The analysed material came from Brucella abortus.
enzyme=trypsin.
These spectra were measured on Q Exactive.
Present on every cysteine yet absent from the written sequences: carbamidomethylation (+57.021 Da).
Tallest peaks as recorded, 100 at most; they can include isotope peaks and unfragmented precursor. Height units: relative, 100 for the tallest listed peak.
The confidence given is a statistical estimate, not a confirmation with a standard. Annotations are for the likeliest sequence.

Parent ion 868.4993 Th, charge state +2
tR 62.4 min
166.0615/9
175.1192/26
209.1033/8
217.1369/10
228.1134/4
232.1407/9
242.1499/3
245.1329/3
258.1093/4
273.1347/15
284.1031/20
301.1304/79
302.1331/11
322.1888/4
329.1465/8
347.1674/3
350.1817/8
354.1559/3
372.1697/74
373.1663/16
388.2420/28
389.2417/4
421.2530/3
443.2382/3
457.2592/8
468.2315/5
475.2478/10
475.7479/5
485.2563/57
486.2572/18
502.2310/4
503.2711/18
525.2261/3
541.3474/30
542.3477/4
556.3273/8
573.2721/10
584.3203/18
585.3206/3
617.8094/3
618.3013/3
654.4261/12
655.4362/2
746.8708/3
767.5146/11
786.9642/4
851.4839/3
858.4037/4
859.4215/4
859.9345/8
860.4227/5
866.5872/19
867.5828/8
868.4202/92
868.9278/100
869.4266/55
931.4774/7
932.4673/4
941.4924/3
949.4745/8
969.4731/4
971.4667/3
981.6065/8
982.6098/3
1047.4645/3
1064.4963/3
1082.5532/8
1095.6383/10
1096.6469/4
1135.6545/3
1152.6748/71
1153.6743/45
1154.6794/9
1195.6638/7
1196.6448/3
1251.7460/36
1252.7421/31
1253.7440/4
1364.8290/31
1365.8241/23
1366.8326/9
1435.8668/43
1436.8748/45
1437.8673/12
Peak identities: y1 +R = 175.1192 | y2 +G = 232.1407 | y5 +PLV = 541.3474 | y6 +L = 654.4261 | y7 +I = 767.5146 | y8 +V = 866.5872 | y9 +D = 981.6065 | y11 +GN = 1152.6748 | y12 +V = 1251.7460 | y13 +L = 1364.8290 | y14 +A = 1435.8668 | y15++ +H = 786.9642 | b2 +YH = 301.1304 | b3 +A = 372.1697 | b4 +L = 485.2563 | b5 +V = 584.3203 | b9 = 969.4731 | b10 +I = 1082.5532 | b11 +L = 1195.6638 | y11-NH3 = 1135.6545 | b3-H2O = 354.1559 | a2 = 273.1347 | a4 = 457.2592 | a5 = 556.3273 | int HA = 209.1033 | int HAL = 322.1888 | int NDV = 329.1465 | int HALV = 421.2530 | b2 isotope = 302.1331 | b4 isotope = 486.2572 | y5 isotope = 542.3477 | b5 isotope = 585.3206 | y8 isotope = 867.5828 | y9 isotope = 982.6098 | y11 isotope = 1153.6743 | y11 2nd isotope = 1154.6794 | y12 isotope = 1252.7421 | y12 2nd isotope = 1253.7440 | y13 isotope = 1365.8241 | y13 2nd isotope = 1366.8326 | y14 isotope = 1436.8748 | y14 2nd isotope = 1437.8673
Candidate sequences:
  YHALVGNDVILPLVGR 99%
Mass error: +3.4 ppm
Taxon: Brucella abortus
Measured neutral mass: 1734.984 Da
Order taken from the database: G6-N7, P12-V14